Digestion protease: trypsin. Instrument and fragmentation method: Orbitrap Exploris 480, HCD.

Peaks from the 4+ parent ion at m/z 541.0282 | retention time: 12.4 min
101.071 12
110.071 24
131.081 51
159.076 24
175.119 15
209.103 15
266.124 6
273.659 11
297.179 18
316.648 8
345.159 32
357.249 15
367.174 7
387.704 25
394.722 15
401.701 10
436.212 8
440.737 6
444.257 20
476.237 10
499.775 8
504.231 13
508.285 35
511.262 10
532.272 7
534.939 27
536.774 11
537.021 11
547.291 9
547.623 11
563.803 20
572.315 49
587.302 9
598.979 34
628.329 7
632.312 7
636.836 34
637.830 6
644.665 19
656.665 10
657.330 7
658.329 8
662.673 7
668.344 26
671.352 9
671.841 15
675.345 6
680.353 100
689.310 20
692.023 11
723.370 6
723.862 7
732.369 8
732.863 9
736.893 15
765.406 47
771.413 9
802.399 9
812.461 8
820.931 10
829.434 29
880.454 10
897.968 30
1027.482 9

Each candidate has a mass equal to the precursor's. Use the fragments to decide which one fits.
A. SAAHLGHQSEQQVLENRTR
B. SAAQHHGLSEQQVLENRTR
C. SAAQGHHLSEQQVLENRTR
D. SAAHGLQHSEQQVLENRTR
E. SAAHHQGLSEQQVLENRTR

E, i.e. SAAHHQGLSEQQVLENRTR. Per candidate, the matched b and y ions number 18 for A, 20 for B, 18 for C, 18 for D and 24 for E.

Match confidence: 99%
Labelled peaks:
* 175.119 = y1
* 273.659 = y4 2+
* 394.722 = y6 2+
* 444.257 = y7 2+
* 508.285 = y8 2+
* 572.315 = y9 2+
* 636.836 = y10 2+
* 680.353 = y11 2+
* 736.893 = y12 2+
* 765.406 = y13 2+
* 829.434 = y14 2+
* 897.968 = y15 2+
* 598.979 = y15 3+
* 644.665 = y16 3+
* 668.344 = y17 3+
* 692.023 = y18 3+
* 159.076 = b2
* 367.174 = b4
* 504.231 = b5
* 316.648 = b6 2+
* 689.310 = b7
* 345.159 = b7 2+
* 802.399 = b8
* 401.701 = b8 2+
* 658.329 = y5-NH3
* 771.413 = y6-NH3
* 499.775 = y8-NH3 2+
* 563.803 = y9-NH3 2+
* 628.329 = y10-NH3 2+
* 671.352 = y11-H2O 2+
* 671.841 = y11-NH3 2+
* 436.212 = b9-H2O 2+
* 131.081 = a2
* 476.237 = a5
* 536.774 = precursor-NH3 4+
* 209.103 = internal AH
* 266.124 = internal HQ
* 101.071 = Imm-Q
* 110.071 = Imm-H
* 537.021 = precursor-NH3 4+ M+1